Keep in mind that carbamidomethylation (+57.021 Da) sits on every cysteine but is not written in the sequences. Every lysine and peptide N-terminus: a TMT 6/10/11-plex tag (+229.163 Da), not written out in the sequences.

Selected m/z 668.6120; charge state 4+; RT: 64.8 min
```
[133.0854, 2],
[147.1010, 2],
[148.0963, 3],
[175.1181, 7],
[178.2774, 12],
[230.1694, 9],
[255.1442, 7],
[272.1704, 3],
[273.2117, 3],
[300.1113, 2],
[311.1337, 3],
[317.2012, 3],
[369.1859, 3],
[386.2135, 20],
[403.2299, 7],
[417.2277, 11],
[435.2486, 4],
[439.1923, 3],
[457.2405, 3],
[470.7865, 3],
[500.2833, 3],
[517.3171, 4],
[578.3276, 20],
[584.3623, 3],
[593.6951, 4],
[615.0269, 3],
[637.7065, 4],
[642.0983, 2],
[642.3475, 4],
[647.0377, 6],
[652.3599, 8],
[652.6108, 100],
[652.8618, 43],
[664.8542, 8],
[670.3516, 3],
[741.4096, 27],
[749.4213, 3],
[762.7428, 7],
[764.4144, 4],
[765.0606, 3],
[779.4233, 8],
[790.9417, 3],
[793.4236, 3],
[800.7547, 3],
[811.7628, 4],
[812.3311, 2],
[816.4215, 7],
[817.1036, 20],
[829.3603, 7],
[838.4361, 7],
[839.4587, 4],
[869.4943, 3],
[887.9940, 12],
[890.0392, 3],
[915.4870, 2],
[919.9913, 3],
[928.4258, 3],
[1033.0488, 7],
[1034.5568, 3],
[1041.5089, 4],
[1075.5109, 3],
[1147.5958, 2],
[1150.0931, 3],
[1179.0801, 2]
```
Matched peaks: 175.1181 = y1 +R | 272.1704 = y2 +P | 386.2135 = y3 +N | 829.3603 = y7 | 928.4258 = y8 +V | 1041.5089 = y9 +L | 749.4213 = y11^2 +VK | 919.9913 = y14^2 +PPM(ox) | 317.2012 = b1 +S | 517.3171 = b3 +LS | 417.2277 = b5^2 +CR | 615.0269 = b12^3 | 762.7428 = b16^3 | 800.7547 = b17^3 +N | 255.1442 = y2-17 | 369.1859 = y3-17 | 812.3311 = y7-17 | 887.9940 = y14-64^2 | 816.4215 = b5-17 | 457.2405 = b6-17^2 | 652.6108 = precursor-64^4 | 230.1694 = cleaved tag | 652.8618 = precursor-64^4 isotope
Likeliest peptide: SLSCRPPM(ox)VKLVCPADNPR
Confidence: 0.98
Alternative assignments: none in contention
Modified residues: oxidation on M8
Chemical formula: C108[13C]8H197N31[15N]2O32S3
Explained intensity: 55%
Bonds covered: 10 of 18
Neutral mass: 2670.419 Da
Stretches of unproven order: L2-S3, C4-R5, P6-M8, V9-K10, C13-D16

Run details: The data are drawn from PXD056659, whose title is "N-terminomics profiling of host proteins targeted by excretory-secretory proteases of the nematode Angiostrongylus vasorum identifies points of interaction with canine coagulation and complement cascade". Species in the dataset: Canis lupus familiaris and Angiostrongylus vasorum. Conditions of this sample: material: plasma (citrate); health: healthy; tmt channels: Angiostrongylus vasorum ESP-treated and PBS control, 5 dogs each; extract: post-polymer N-terminal peptides (TAILS). The protease here was trypsin. Precursors were fragmented using HCD; instrument: Orbitrap Fusion Lumos.